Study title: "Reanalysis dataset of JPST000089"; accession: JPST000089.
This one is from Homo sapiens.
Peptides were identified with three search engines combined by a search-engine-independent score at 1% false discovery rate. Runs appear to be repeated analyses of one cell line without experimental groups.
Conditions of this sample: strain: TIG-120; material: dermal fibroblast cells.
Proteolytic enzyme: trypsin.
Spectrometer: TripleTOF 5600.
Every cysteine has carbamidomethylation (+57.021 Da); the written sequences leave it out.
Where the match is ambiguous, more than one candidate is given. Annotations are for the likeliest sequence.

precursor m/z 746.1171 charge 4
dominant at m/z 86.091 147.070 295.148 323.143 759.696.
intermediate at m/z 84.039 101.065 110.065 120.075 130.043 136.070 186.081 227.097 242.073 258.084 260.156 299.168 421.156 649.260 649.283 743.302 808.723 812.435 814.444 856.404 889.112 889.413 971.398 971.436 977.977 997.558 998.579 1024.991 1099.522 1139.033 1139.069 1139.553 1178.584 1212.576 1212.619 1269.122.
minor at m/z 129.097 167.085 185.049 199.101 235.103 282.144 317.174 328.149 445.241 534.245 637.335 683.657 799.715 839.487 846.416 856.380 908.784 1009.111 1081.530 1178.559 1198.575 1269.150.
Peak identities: [(260.16, "y2"), (323.14, "b4"), (445.24, "y4"), (534.25, "int(PCYL)"), (683.66, "b18^3"), (743.30, "b7"), (759.70, "b20^3"), (808.72, "b21^3"), (846.42, "b22^3"), (856.38, "b8"), (889.11, "b23^3"), (889.41, "b15^2"), (971.40, "b9"), (1024.99, "b18^2"), (1081.53, "b19^2"), (1099.52, "b10"), (1139.03, "b20^2"), (1178.56, "b11-18"), (1212.58, "b21^2"), (1269.12, "b22^2")]
Sequence: GAGHPCYLDKPEEWHTGLLDFLQGLQ
ID confidence: 90%
PTMs: only the fixed ones; Formula: C135H197N35O40S; Calculated monoisotopic mass: 2980.4178 Da; Precursor mass error: +7.2 ppm; Matched intensity: 36%; Backbone bonds with an ion: 13 of 25; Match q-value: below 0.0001; Order taken from the database: G1-H4, P5-Y7, P11-H15, T16-L18, L25-Q26